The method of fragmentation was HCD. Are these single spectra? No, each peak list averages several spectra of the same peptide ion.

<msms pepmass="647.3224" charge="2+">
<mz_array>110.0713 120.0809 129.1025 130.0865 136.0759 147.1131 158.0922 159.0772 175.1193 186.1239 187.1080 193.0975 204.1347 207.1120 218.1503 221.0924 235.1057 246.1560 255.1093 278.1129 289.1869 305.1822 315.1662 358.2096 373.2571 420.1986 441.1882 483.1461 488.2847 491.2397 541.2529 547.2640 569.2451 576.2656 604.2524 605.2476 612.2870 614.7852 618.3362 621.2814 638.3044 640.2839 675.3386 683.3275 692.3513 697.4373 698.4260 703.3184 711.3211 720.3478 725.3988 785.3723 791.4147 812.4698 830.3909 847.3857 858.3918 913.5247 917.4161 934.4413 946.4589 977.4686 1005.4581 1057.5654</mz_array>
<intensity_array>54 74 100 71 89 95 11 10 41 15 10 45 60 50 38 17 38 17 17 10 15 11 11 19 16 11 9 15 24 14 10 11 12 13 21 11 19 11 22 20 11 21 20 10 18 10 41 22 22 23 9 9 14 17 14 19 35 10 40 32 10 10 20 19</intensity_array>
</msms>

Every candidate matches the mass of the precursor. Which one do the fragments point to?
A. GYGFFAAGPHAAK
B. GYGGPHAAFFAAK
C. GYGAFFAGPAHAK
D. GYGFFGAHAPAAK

Choose B, GYGGPHAAFFAAK. Count the b and y ions that match: 6 for A, 11 for B, 4 for C and 6 for D.

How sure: 99%
Peak assignments: 147.11 = y1; 218.15 = y2; 289.19 = y3; 725.40 = y7; 221.09 = b2; 278.11 = b3; 569.25 = b6; 640.28 = b7; 711.32 = b8; 858.39 = b9; 1005.46 = b10; 129.10 = y1-H2O; 130.09 = y1-NH3; 193.10 = a2; 541.25 = a6; 612.29 = a7; 683.33 = a8; 830.39 = a9; 977.47 = a10; 110.07 = immonium H; 120.08 = immonium F; 136.08 = immonium Y